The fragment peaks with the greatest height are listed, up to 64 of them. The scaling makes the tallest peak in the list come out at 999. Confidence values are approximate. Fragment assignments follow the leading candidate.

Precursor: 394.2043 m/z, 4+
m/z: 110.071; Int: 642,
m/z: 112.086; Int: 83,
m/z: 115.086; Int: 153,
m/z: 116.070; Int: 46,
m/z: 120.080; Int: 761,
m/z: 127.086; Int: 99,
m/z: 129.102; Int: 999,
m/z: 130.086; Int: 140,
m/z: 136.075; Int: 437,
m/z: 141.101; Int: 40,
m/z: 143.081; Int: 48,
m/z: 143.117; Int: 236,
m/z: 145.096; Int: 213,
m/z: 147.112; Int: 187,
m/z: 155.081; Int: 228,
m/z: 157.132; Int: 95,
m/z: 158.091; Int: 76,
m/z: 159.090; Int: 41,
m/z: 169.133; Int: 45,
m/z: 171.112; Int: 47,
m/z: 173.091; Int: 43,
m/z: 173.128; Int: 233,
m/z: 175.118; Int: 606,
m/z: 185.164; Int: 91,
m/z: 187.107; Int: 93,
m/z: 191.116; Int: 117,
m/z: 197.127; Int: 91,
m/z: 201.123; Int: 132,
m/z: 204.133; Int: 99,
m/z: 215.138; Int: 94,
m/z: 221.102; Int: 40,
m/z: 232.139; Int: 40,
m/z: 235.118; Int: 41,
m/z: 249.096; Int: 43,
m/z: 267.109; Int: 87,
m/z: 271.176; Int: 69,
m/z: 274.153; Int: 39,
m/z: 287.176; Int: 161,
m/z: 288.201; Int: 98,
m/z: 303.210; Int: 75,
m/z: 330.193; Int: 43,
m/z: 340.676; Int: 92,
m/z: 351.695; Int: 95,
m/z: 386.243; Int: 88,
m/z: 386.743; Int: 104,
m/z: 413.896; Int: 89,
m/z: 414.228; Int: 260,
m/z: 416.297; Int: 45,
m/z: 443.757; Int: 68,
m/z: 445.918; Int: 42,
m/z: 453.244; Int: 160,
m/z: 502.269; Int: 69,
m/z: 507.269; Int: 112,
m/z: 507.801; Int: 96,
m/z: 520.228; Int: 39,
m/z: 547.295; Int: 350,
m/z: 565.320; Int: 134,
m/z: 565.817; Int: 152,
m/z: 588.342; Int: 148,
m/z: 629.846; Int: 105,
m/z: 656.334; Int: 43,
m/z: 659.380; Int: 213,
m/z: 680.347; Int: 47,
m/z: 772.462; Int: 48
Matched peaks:
175.118,y1
303.210,y2
416.297,y3
588.342,y4
659.380,y5
330.193,y5^2
772.462,y6
143.081,b2
158.091,y1-NH3
115.086,a2
110.071,H immonium
112.086,R-NH3 immonium
136.075,Y immonium
Peptide call: AAEHYTEIAD[Carbamidomethyl]IKR, 0.90
Elemental formula: C68H108N20O23 | Precursor mass error: -1.0 ppm | Intensity explained: 27% | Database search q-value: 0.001 | Taxon: Phaeodactylum tricornutum | Residues the ladder does not order: E3-E7

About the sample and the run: Taxon: Phaeodactylum tricornutum. Experimental condition: material: cells. The proteins were cleaved with trypsin. Spectra were acquired on Q Exactive Plus.